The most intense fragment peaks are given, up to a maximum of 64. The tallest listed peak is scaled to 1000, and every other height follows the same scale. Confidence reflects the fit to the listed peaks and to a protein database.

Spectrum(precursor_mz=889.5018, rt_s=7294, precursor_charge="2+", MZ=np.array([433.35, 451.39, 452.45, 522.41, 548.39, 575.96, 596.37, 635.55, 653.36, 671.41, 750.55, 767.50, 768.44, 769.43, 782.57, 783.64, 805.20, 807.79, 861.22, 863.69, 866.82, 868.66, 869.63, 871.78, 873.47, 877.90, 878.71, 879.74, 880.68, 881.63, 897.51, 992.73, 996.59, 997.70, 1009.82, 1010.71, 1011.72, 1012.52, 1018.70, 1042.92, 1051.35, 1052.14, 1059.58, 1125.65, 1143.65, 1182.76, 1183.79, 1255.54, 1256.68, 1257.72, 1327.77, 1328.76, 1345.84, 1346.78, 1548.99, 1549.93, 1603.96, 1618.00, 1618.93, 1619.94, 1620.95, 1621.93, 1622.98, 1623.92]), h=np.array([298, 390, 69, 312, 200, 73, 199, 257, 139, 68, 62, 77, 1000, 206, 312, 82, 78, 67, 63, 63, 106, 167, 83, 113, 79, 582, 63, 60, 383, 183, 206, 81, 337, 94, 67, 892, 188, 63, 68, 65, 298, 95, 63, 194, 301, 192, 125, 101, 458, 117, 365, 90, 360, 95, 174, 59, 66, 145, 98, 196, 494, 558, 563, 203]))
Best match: [TMTpro]-QYGN[Deamidated]EVFLAK[TMTpro] 99%
Modified residues: a TMTpro tag on the N-terminus, deamidation on N4 and a TMTpro tag on K10
Theoretical neutral mass: 1776.9907 Da
Intensity explained: 60%
Backbone bonds with an ion: 9 of 9
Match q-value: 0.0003
Annotated peaks:
| m/z | ion |
|---|---|
| 451.39 | y1 |
| 522.41 | y2 |
| 635.55 | y3 |
| 782.57 | y4 |
| 881.63 | y5 |
| 1010.71 | y6 |
| 1182.76 | y8 |
| 1345.84 | y9 |
| 433.35 | b1 |
| 596.37 | b2 |
| 653.36 | b3 |
| 768.44 | b4 |
| 897.51 | b5 |
| 996.59 | b6 |
| 1143.65 | b7 |
| 1256.68 | b8 |
| 1327.77 | b9 |
| 863.69 | y5-H2O |
| 992.73 | y6-H2O |
| 750.55 | b4-H2O |
| 1125.65 | y7 or b7-H2O |
| 880.68 | precursor-H2O++ |
| 452.45 | y1 isotope |
| 769.43 | b4 isotope |
| 783.64 | y4 isotope |
| 997.70 | b6 isotope |
| 1011.72 | y6 isotope |
| 1183.79 | y8 isotope |
| 1257.72 | b8 isotope |
| 1346.78 | y9 isotope |

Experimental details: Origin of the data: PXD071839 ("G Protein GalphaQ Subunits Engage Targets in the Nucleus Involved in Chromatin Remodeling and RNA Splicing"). organism=Homo sapiens. Biotin labeling (500 µM, 1 h), streptavidin pulldown, on-bead trypsin digestion, TMT10plex labeling, high-pH reversed-phase fractionation into 8 fractions; nano-LC C18 on Orbitrap Fusion with multinotch SPS-MS3; Proteome Discoverer 2.4. Conditions of this sample: strain: HEK293A; material: cells; extract: streptavidin pulldown of biotinylated proteins; multiplexed conditions: Galphaq(Q209L)-TurboID, Galphaq(wild type)-TurboID, TurboID-CaaX control. Peptides were produced with trypsin as the protease. Setup: Orbitrap Fusion, CID. MS2 resolution: low (0.5 m/z tolerance).